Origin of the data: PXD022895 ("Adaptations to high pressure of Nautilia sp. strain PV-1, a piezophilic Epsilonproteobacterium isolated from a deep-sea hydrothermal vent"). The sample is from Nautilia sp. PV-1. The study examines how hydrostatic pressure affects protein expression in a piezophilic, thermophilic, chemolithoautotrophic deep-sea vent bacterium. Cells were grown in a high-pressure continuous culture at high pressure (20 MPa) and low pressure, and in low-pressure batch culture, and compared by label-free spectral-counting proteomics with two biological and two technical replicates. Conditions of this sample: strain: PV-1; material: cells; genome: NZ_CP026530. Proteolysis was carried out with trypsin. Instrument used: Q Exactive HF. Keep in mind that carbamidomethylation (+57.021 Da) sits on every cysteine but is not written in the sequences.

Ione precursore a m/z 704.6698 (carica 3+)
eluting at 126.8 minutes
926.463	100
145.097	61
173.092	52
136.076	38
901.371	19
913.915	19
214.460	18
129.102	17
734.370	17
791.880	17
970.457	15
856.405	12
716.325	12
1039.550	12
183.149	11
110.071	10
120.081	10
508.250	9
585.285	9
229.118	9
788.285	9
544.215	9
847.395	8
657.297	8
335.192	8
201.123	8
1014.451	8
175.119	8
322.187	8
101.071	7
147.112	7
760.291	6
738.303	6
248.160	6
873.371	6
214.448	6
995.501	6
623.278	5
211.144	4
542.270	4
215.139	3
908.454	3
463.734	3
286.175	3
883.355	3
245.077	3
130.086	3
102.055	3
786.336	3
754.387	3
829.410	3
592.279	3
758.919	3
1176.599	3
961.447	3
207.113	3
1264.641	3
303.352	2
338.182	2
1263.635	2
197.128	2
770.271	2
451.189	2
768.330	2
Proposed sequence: TALDEDGFSHIPIMSYSTK
Probability correct: 99%
Chemical formula: C93H142N22O32S; Share of listed intensity explained: 74%; Bond coverage: 15 of 18; Precursor neutral mass: 2110.988 Da
Marked peaks:
- imm. E, 102.055
- imm. H, 110.071
- imm. F, 120.081
- y1-H2O, 129.102
- y1-NH3, 130.086
- imm. Y, 136.076
- a2, 145.097
- y1, 147.112
- b2, 173.092
- internal-IP-CO, 183.149
- internal-LD-CO, 201.123
- internal-IP, 211.144
- internal-LD, 229.118
- internal-DE, 245.077
- y2, 248.160
- b3, 286.175
- y3, 335.192
- internal-SHI, 338.182
- y8++, 463.734
- y5, 585.285
- internal-PIMSY, 592.279
- y6, 716.325
- y13++, 734.370
- y14++, 791.880
- y7, 829.410
- y15-H2O++, 847.395
- y15++, 856.405
- y8-H2O, 908.454
- y16++, 913.915
- y8, 926.463
- y17-H2O++, 961.447
- y17++, 970.457
- y9, 1039.550
- y10, 1176.599
- y11, 1263.635
- y11 13C, 1264.641